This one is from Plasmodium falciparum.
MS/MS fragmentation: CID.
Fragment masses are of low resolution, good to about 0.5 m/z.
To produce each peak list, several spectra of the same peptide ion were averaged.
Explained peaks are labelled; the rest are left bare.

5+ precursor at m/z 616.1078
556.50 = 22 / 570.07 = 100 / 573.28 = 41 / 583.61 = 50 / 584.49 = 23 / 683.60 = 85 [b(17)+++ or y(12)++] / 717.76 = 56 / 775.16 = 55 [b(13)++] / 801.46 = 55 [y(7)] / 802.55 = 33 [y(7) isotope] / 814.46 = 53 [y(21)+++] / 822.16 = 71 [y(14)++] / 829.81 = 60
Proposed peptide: AKKKT(ph)PEKVETNNYQAHVEPLENNSK - more likely than not, 65% / AKKKTPEKVET(ph)NNYQAHVEPLENNSK - less likely, 15% / AKKKTPEKVETNNY(ph)QAHVEPLENNSK - less likely, 5%